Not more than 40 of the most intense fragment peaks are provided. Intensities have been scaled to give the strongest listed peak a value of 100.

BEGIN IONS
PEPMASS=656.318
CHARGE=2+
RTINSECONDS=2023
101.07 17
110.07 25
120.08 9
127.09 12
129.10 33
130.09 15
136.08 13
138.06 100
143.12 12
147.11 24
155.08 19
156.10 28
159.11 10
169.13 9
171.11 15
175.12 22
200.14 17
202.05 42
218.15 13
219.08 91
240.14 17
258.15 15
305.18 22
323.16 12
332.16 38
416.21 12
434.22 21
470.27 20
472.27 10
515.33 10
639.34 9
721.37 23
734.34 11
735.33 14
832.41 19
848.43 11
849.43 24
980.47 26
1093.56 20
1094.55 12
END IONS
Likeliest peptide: AM[Oxidation]LMQSTVESAK
Certainty: 99%
Molecular formula: C53H94N14O20S2 | Monoisotopic mass: 1310.6210 Da | Cleavages seen: 8 of 11 | Source protein: C-1-tetrahydrofolate synthase, cytoplasmic (MTHFD1, P11586) | Position in protein: 281-292 | Measured neutral mass: 1310.621 Da | Order not fixed by the main ion series: A1-M2, S6-V8
Fragment assignments: y1 at 147.11, y2 at 218.15, y3 at 305.18, y4 at 434.22, y7 at 721.37, y8 at 849.43, y9 at 980.47, y10 at 1093.56, b2 at 219.08, b3 at 332.16, y1-H2O at 129.10, y1-NH3 at 130.09, y2-H2O at 200.14, y4-H2O at 416.21, y8-NH3 at 832.41, b2-CH4SO at 155.08, imm. Q at 101.07

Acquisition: Organism(s): Homo sapiens. The sample: material: liver tissue; method: LC-MS/MS, Q Exactive HF. Method used for fragmentation: HCD.